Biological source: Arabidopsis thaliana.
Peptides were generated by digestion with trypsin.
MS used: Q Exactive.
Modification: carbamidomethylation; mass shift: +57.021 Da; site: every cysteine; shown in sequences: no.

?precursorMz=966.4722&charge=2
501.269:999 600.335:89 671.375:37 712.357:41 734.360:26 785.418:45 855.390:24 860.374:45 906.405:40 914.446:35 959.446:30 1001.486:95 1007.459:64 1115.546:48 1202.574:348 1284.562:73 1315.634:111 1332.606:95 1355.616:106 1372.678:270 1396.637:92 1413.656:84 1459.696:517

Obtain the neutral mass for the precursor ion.
(m/z − 1.00728) × 2 = 1930.930 Da.

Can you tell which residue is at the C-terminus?
The residue is lysine (K).

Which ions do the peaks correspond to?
{"501.269": "y5", "600.335": "y6", "671.375": "y7", "785.418": "y8", "914.446": "y9", "1001.486": "y10", "1115.546": "y11", "1202.574": "y12", "1315.634": "y13", "1372.678": "y14", "1459.696": "y15", "1332.606": "b14", "712.357": "b8-18", "1413.656": "b15-18"}

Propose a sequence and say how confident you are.
#1 NSGTLSGLSNSENAVPADAK (very high, 99%)

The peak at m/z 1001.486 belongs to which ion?
The m/z 1001.486 peak is y10, meaning the last 10 residues (SENAVPADAK), charge 1+.